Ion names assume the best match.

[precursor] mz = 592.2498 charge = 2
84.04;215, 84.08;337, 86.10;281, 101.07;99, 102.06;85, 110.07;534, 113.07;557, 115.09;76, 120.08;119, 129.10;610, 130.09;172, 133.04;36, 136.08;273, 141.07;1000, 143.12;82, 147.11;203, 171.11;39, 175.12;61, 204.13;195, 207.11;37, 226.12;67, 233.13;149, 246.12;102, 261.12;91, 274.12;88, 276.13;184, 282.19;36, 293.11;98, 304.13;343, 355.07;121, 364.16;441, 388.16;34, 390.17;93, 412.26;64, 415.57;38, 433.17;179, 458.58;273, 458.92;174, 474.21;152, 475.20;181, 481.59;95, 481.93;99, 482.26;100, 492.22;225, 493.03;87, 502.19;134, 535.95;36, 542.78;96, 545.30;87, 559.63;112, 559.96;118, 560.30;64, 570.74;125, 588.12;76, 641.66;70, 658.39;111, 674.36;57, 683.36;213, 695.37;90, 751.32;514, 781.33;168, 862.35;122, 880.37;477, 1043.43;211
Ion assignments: 147.11 (y1), 204.13 (y2), 364.16 (y3), 492.22 (y4), 751.32 (y6), 880.37 (y7), 1043.43 (y8), 141.07 (b1), 304.13 (b2), 433.17 (b3), 129.10 (y1-18), 130.09 (y1-17), 474.21 (y4-18), 475.20 (y4-17), 862.35 (y7-18), 113.07 (a1), 276.13 (a2), 293.11 (internal-YE), 388.16 (internal-C[Carbamidomethyl]VQ), 84.04 (immonium E-18), 84.08 (immonium K-17), 101.07 (immonium Q), 102.06 (immonium E), 133.04 (immonium C(cam)), 136.08 (immonium Y)
Sequence: [Carbamyl]-PYEC[Carbamidomethyl]VQC[Carbamidomethyl]GK
Assignment confidence: 99%
Mods: carbamylation on the N-terminus, carbamidomethylation on C4 and carbamidomethylation on C7; Monoisotopic mass: 1182.4798 Da; Precursor error: +4.4 ppm; Observed mass: 1182.485 Da

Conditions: Taxonomy: Homo sapiens. Sample conditions: strain: U2OS; treatment: untreated; time: 0 h; extract: His10-SUMO-2 conjugate purification (denaturing). Protein digestion was performed with trypsin. Fragmentation: HCD.